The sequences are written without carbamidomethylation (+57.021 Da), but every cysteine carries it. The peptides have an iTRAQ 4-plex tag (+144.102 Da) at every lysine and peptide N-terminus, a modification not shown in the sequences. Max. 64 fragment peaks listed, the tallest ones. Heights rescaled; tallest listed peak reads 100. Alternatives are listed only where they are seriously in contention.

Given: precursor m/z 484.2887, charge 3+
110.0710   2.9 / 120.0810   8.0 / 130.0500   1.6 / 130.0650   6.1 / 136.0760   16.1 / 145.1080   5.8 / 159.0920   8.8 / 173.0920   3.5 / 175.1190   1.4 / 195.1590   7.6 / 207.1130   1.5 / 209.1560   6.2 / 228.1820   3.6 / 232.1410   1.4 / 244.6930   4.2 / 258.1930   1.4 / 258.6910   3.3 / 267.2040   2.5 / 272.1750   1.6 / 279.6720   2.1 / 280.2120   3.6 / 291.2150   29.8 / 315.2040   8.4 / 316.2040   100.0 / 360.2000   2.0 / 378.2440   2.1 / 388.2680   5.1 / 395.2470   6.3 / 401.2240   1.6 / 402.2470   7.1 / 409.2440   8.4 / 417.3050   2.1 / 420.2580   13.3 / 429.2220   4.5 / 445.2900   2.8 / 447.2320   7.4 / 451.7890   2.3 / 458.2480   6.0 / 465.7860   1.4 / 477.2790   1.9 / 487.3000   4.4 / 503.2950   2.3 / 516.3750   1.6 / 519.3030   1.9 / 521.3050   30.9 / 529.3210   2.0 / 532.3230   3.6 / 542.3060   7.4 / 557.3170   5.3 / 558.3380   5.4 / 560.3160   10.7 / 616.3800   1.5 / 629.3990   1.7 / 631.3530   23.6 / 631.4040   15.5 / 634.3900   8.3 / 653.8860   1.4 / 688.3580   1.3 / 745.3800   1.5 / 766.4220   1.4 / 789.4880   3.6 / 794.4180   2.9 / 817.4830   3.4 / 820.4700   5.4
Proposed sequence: KVDWLTEK
Estimated confidence: 0.90
Modified residues: only the fixed ones | Elemental formula: C59[13C]9H111N14[15N]3O17 | Matched intensity: 57% | Residues the ladder does not order: none
Fragment matches: b3++ at 316.2040, y3 at 521.3050, y1 at 291.2150, b3 at 631.4040, y2 at 420.2580, imm(W) at 159.0920, b4++ at 409.2440, y4 at 634.3900, y2-H2O at 402.2470, b1++ at 209.1560, intact tag at 145.1080, y5 at 820.4700, a4 at 789.4880, b4 at 817.4830, b2++ at 258.6910, y3-H2O at 503.2950, b1 at 417.3050, b2 at 516.3750, y4-H2O at 616.3800, b5++ at 465.7860

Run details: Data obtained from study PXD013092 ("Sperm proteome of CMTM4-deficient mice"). Source organism: Mus musculus. Sample details: material: sperm; itraq mix: Cmtm4 knockout and wild type. The protease here was trypsin. The instrument in this experiment was Q Exactive.